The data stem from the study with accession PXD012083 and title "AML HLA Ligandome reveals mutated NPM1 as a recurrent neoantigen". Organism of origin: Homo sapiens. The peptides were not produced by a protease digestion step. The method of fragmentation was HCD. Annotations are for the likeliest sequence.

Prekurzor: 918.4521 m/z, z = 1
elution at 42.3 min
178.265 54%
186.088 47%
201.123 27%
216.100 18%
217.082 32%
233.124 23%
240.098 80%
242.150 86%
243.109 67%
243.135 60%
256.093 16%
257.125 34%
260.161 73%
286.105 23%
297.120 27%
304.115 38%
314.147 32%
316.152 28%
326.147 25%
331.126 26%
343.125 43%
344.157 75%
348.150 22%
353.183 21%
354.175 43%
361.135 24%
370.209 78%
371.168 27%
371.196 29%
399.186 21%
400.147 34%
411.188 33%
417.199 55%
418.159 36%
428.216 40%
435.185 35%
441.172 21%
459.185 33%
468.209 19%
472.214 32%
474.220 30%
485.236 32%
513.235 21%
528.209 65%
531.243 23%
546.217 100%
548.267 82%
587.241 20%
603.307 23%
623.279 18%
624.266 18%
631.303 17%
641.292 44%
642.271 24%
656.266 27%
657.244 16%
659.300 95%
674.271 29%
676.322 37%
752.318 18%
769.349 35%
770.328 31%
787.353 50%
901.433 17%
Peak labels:
260.161 y2+ +QL
603.307 y6+
201.123 b2+ +IS
316.152 b3+ +D
417.199 b4+ +T
474.220 b5+ +G
531.243 b6+ +G
659.300 b7+ +Q
787.353 b8+ +Q
242.150 y2-H2O+
370.209 y3-H2O+
428.216 y4-NH3+
485.236 y5-NH3+
399.186 b4-H2O+
513.235 b6-H2O+
641.292 b7-H2O+
642.271 b7-NH3+
769.349 b8-H2O+
770.328 b8-NH3+
631.303 a7+
901.433 precursor-NH3+
216.100 TGG internal
243.109 GGQ internal
286.105 SDT-H2O internal
304.115 SDT internal
314.147 GQQ internal
331.126 DTGG internal
344.157 TGGQ internal
361.135 SDTG internal
371.168 GGQQ internal
Match: ISDTGGQQL
Certainty: high, 99%
Mods: none | Calculated monoisotopic mass: 917.4454 Da | Mass error: -0.7 ppm | Bond coverage: 7 of 8 | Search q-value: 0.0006 | Observed mass: 917.445 Da